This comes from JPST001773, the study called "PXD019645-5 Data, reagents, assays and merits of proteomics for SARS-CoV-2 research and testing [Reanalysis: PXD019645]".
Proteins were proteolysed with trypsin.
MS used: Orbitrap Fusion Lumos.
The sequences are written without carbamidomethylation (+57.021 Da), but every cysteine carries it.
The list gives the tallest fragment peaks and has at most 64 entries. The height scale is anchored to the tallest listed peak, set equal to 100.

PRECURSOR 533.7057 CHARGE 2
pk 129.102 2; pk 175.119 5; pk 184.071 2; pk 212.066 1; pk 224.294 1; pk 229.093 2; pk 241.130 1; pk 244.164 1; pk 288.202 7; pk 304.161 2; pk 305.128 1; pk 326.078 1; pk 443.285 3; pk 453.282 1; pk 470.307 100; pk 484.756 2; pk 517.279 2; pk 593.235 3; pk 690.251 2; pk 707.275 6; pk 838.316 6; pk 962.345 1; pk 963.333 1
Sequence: NNMNCEER - 99%
Mods: only the fixed ones
Molecular formula: C38H63N15O17S2
Calculated monoisotopic mass: 1065.3968 Da
Precursor mass error: +0.1 ppm
Matched intensity: 18%
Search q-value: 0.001
Measured neutral mass: 1065.397 Da
Fragment annotation: y1 at 175.12; b2-NH3 at 212.07; b2 at 229.09; y2 at 304.16; y4 at 593.24; y5-NH3 at 690.25; y5 at 707.28; y6 at 838.32